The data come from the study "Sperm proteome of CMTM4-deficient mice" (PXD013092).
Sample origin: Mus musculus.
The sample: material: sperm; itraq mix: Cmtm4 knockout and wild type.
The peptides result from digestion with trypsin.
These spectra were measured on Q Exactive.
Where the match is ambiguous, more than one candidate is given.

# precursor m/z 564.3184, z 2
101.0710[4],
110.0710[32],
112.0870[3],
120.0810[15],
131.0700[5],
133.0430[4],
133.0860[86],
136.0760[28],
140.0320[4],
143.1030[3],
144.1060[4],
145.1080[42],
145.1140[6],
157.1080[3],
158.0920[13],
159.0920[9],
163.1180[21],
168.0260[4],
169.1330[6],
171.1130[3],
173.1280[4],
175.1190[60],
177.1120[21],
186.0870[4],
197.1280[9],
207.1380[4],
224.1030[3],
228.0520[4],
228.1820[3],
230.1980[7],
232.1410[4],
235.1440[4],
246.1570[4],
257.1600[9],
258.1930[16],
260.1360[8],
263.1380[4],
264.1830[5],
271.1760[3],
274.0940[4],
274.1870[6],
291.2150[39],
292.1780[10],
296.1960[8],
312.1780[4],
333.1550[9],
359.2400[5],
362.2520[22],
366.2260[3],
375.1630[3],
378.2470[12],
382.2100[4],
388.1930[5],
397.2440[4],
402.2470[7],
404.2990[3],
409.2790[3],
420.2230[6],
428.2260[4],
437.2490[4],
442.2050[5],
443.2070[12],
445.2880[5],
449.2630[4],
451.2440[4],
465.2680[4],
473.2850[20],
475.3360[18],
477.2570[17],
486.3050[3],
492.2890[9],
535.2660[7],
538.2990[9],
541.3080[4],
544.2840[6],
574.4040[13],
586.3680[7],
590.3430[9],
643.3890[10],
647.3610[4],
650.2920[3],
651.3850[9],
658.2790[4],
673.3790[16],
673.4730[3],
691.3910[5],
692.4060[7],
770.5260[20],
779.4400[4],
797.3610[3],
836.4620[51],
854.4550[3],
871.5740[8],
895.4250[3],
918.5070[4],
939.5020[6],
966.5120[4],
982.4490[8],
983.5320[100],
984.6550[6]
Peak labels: 175.1190: y1, 836.4620: y7, 145.1080: whole tag, 136.0760: immonium Y, 477.2570: b3, 673.3790: b5-H2O, 120.0810: immonium F, 158.0920: y1-NH3, 292.1780: b1, 257.1600: y2-NH3, 651.3850: y5, 538.2990: y4, 590.3430: b4, 274.1870: y2, 420.2230: y3-NH3, 691.3910: b5, 264.1830: a1, 437.2490: y3, 779.4400: y6, 449.2630: a3, 101.0710: immonium Q, 854.4550: b6, 112.0870: immonium R-NH3, 157.1080: y1-H2O
Ranked matches:
- (itraq4)-FGQLTYVR (99%)
Modifications: an iTRAQ 4-plex tag on the N-terminus
Elemental formula: C50[13C]3H82N13[15N]O13
Calculated mass: 1126.6257 Da
Matched intensity: 31%
Backbone bonds with an ion: 7 of 7
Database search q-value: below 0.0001
Observed mass: 1126.622 Da
Stretches of unproven order: none